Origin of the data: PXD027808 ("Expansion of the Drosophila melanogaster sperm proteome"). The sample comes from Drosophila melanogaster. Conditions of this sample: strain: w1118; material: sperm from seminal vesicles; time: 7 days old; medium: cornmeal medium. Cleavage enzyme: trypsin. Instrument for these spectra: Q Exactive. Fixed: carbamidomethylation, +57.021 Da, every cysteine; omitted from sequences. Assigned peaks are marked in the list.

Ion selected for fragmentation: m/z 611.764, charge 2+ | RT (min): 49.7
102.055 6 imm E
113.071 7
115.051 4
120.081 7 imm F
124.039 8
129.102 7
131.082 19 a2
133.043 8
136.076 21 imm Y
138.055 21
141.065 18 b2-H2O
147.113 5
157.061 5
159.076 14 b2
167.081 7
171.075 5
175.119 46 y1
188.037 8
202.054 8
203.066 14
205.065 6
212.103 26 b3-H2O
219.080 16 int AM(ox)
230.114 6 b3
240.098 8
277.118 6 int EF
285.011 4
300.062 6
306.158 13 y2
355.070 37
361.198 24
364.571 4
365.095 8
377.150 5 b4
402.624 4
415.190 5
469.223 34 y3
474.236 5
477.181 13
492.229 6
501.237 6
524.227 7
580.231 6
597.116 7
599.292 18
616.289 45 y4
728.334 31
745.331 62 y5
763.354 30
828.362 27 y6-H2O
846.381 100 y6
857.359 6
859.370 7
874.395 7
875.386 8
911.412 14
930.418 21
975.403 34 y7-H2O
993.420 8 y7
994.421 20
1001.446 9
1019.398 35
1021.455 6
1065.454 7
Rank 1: ASAM(ox)TEFYMR (prob. 99%)
Mods: oxidation on M4 | Molecular formula: C52H79N13O17S2 | Bonds covered: 8 of 9 | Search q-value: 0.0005 | Residues the ladder does not order: A1-S2